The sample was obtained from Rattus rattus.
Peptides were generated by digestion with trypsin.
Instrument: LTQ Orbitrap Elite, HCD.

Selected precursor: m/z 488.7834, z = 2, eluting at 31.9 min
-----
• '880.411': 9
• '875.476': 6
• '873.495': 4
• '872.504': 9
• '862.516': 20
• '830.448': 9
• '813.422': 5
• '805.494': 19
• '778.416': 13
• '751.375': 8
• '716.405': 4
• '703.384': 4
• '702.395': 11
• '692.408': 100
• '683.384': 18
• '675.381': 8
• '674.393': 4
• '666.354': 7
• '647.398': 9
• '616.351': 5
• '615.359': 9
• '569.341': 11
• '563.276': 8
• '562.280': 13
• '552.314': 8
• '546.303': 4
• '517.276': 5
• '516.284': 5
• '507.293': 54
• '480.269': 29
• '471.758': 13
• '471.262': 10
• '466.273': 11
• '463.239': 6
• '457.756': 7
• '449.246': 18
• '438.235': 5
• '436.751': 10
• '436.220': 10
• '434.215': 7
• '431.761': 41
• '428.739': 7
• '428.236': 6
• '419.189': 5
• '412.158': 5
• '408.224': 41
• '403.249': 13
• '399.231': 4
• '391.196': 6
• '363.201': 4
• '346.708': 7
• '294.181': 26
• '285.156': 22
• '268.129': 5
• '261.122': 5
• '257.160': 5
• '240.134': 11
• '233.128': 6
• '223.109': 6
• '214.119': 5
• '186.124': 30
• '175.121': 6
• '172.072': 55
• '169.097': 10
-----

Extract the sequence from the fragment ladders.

The neutral mass of the precursor (m/z 488.7834, 2+) is 975.552 Da.

From a start of water plus a proton (19.018), the y ions read from the C-terminal end:
y2 294.181: +275.163 = tentatively F + K, order unknown
y3 408.224: +114.043 = N
y4 507.293: +99.069 = V
y5 692.408: +185.115 = K(+57.02)
y6 805.494: +113.086 = L/I
y7 862.516: +57.022 = G
Gap between the last y ion and the whole peptide (MH+): 114.04 = N

b series from the N-terminal end, starting value H+ (1.007):
b2 172.072: +171.065 = tentatively G + N, order unknown
b3 285.156: +113.084 = L/I
b5 569.341: +284.185 = tentatively K + R, order unknown
b6 683.384: +114.043 = N
b7 830.448: +147.064 = F
Interval from the last b ion to the full peptide (MH+ less H2O): 128.10 = K

It matches NGIK(cam)VNFK, which is 975.550 Da by calculation. The steps do not tell L from I, so the letters chosen there are not shown by the ladders.

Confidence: fairly confident, 90%
Peak labels: b2 172.072; int(VN-CO) 186.124; int(VN) 214.119; a3 257.160; b3-NH3 268.129; b3 285.156; y2 294.181; y5++ 346.708; y3-NH3 391.196; y6++ 403.249; y3 408.224; y7++ 431.761; p-NH3++ 480.269; y4 507.293; int(K(cam)VNF) 546.303; b5-NH3 552.314; b5 569.341; b6-NH3 666.354; y5-NH3 675.381; b6 683.384; y5 692.408; y6 805.494; b7-NH3 813.422; b7 830.448; y7 862.516